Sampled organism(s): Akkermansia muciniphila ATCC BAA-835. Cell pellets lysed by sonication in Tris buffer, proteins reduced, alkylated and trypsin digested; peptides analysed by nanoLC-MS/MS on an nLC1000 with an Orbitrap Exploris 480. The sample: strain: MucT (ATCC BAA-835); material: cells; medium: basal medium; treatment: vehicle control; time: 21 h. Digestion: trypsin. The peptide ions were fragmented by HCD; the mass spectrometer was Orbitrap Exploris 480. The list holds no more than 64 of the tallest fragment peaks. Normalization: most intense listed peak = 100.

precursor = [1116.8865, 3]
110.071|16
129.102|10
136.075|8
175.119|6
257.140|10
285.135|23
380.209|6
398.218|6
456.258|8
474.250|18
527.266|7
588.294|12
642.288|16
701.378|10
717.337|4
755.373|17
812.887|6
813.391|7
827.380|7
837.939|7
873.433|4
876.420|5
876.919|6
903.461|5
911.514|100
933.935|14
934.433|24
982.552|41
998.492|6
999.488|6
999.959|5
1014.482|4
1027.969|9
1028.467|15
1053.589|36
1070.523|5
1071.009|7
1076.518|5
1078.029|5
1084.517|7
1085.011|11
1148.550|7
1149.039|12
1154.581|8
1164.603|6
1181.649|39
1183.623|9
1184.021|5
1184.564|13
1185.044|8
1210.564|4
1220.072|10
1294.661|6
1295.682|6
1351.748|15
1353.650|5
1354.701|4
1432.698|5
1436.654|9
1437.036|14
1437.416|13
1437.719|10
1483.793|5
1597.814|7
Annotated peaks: y1 = 175.119; y4 = 474.250; y5 = 588.294; y6 = 701.378; y8 = 911.514; y8++ = 456.258; y9 = 982.552; y10 = 1053.589; y11 = 1181.649; y13 = 1351.748; y15 = 1597.814; b2 = 285.135; b3 = 398.218; b4 = 527.266; b5 = 642.288; b6 = 755.373; b8 = 998.492; b10 = 1154.581; b15++ = 876.420; b16++ = 933.935; b18++ = 1027.969; b19++ = 1084.517; b3-H2O = 380.209; b22-H2O++ = 1210.564; a2 = 257.140; Imm-H = 110.071; Imm-Y = 136.075; b15++ isotope = 876.919; b16++ isotope = 934.433; b8 isotope = 999.488; b18++ isotope = 1028.467; b19++ isotope = 1085.011
Sequences that fit:
- HFLEDIKDGVYDGYVDMGIQAAPILNPAMR (prob. 99%)
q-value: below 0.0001
Taxon: Akkermansia muciniphila